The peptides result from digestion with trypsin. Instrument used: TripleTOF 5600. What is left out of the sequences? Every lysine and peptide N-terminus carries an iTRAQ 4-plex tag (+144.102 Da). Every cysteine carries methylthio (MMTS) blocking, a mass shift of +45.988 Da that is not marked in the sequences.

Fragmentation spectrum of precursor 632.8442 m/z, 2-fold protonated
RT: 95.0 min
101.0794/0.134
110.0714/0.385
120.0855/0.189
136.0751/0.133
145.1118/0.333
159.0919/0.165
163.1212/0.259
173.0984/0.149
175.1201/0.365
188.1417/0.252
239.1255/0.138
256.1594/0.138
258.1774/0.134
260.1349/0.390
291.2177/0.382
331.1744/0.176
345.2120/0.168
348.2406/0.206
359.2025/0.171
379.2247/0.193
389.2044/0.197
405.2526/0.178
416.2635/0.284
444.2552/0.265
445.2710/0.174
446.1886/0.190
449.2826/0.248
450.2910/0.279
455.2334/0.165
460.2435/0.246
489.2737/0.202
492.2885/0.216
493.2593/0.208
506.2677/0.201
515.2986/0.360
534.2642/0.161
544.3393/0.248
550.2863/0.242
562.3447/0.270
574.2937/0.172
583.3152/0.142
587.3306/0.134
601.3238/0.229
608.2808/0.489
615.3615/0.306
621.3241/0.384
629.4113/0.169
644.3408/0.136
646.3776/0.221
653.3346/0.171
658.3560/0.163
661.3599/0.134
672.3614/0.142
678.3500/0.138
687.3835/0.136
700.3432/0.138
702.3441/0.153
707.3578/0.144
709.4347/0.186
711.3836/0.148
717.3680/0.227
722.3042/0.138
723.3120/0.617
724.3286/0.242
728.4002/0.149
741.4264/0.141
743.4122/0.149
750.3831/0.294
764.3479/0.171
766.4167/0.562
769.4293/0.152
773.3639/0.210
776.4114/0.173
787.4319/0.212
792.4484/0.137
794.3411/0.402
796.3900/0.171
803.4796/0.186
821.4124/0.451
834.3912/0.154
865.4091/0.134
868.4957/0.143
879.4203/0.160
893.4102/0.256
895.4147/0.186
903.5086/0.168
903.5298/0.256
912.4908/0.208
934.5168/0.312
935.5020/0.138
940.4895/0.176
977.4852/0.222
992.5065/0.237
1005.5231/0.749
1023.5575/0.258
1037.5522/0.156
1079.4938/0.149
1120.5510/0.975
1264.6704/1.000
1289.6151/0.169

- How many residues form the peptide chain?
  10 residues in total.

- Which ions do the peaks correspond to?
  - 175.1201: y1
- 260.1349: b1
- 331.1744: b2
- 416.2635: a3
- 444.2552: b3
- 492.2885: y4
- 515.2986: b4
- 621.3241: y5
- 644.3408: b5
- 750.3831: y6
- 821.4124: y7
- 934.5168: y8
- 977.4852: b8
- 1005.5231: y9
- 1264.6704: p

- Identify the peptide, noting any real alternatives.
    DALAEEFGIR [0.99]

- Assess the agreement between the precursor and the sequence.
  The calculated m/z equals 632.8363; accordingly, the error equals +12.4 ppm.